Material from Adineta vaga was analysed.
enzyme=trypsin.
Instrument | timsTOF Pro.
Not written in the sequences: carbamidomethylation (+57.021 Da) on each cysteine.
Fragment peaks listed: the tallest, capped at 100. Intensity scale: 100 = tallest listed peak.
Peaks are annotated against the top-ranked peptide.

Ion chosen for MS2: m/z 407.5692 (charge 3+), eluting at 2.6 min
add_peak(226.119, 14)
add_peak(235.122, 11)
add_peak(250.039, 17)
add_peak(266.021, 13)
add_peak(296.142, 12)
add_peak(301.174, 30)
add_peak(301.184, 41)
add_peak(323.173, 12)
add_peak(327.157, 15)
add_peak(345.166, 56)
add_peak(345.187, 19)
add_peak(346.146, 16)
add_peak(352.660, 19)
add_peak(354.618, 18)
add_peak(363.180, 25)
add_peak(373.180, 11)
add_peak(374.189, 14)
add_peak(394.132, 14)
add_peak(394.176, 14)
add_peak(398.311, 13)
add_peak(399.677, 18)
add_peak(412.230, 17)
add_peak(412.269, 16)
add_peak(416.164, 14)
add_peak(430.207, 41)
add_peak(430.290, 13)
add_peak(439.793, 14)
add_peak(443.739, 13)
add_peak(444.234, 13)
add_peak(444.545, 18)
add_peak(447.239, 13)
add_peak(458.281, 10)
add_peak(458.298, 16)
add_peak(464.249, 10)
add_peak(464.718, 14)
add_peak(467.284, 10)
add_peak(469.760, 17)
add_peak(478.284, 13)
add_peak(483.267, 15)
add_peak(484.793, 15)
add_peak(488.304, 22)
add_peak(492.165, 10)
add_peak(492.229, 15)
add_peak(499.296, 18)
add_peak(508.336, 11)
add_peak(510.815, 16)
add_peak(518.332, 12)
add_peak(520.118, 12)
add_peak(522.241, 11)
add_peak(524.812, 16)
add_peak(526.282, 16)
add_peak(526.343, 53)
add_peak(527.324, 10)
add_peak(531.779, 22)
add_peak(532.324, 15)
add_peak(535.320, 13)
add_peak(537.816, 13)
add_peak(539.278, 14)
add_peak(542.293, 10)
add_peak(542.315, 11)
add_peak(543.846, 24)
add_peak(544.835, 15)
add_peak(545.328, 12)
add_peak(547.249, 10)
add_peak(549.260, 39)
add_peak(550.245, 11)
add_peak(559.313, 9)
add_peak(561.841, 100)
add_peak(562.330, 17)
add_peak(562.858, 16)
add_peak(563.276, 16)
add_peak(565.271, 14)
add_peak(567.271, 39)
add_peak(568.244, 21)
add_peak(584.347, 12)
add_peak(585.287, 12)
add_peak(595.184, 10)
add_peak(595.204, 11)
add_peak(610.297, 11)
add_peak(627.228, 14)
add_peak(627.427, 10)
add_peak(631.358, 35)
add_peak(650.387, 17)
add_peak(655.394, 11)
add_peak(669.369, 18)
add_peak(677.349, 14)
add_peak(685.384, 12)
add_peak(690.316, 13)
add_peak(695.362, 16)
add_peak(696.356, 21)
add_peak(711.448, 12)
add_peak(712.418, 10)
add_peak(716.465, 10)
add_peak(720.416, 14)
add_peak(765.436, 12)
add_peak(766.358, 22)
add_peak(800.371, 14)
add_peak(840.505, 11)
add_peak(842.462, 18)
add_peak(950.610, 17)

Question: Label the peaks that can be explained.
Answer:
- y3, 301.18
- y5, 526.34
- y7, 711.45
- y10++, 542.32
- b2, 235.12
- b3, 363.18
- b5, 567.27
- b6, 695.36
- b3-H2O, 345.17
- b3-NH3, 346.15
- b4-H2O, 492.23
- b5-H2O, 549.26
- b5-NH3, 550.25
- b6-H2O, 677.35
- a5, 539.28
- internal PQFG, 430.21

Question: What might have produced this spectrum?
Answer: HPQFGKPKPGK
Confidence: confident

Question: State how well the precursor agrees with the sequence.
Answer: Theoretical m/z = 407.5681, thus error = +2.6 ppm.

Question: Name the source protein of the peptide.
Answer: Myosin heavy chain (EDS130_LOCUS17796, A0A814KYG7, Adineta ricciae), residues 567 to 577 (shared; other genes: 12).

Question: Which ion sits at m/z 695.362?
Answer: The peak at m/z 695.362 belongs to b6, i.e. the first 6 residues (HPQFGK), charge 1+.

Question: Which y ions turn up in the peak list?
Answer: y3, y5, y7 and y10.